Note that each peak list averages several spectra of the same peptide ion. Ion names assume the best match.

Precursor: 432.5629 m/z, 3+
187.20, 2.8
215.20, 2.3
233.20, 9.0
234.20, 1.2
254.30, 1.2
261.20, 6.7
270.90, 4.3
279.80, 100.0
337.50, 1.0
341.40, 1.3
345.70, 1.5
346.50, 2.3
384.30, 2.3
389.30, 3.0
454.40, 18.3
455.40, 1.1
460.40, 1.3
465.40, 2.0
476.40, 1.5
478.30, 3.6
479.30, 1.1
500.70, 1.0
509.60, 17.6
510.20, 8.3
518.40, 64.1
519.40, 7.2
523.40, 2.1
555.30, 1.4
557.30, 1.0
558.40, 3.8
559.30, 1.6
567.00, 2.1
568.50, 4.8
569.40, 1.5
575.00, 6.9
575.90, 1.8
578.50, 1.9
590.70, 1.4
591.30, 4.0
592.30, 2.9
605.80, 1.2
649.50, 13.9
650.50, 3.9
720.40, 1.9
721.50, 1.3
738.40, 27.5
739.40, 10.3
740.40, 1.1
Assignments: 558.40 y5, 279.80 y5^2, 454.40 y8^2, 518.40 y9^2, 575.00 y10^2, 261.20 b2, 389.30 b3, 738.40 b6, 270.90 y5-H2O^2, 509.60 y9-H2O^2, 233.20 a2, 559.30 y5+i, 739.40 b6+i
Candidate: FLQSFDPRSAK [very high, 99%]
PTMs: none; Calculated mass: 1294.6670 Da; Matched intensity: 75%; Protein: Meiotically up-regulated gene 35 protein (mug35, O94435)

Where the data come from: In terms of species, the sample is from Schizosaccharomyces pombe. Dissociation method: CID. Fragment masses are of low resolution, good to about 0.5 m/z.